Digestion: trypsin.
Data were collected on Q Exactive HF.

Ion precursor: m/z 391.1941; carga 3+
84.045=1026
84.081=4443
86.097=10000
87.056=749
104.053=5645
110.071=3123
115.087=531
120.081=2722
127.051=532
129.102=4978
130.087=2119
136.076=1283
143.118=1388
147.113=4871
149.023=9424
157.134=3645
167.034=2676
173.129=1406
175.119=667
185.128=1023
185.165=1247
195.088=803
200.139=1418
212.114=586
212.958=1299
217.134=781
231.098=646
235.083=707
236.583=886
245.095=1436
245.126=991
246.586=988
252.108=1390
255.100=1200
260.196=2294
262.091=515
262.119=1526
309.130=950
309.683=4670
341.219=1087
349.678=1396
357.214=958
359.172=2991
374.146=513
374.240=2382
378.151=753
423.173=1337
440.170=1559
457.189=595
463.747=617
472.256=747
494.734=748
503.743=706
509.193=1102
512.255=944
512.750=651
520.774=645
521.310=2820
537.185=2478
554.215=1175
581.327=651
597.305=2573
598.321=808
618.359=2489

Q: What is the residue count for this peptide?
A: 10 residues.

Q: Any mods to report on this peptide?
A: The answer is no.

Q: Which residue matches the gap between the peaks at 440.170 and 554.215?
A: The observed gap, 114.045, agrees with the residue mass of asparagine (N), 114.043.

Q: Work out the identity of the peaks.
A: 147.113 (y(1)), 260.196 (y(2)), 374.240 (y(3)), 521.310 (y(4)), 618.359 (y(5)), 309.683 (y(5) 2+), 463.747 (y(8) 2+), 520.774 (y(9) 2+), 440.170 (b(4)), 554.215 (b(5)), 129.102 (y(1)-H2O), 130.087 (y(1)-NH3), 357.214 (y(3)-NH3), 512.255 (y(9)-NH3 2+), 537.185 (b(5)-NH3), 195.088 (int. HG), 217.134 (int. PF-CO), 245.126 (int. PF), 252.108 (int. NH), 262.119 (int. FN), 309.130 (int. NHG), 359.172 (int. NPF), 423.173 (int. NHGN), 472.256 (int. PFNL), 84.081 (imm. K-NH3), 86.097 (imm. L/I), 87.056 (imm. N), 104.053 (imm. M), 110.071 (imm. H), 120.081 (imm. F)

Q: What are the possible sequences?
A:
  MNHGNPFNLK (confident, 99%)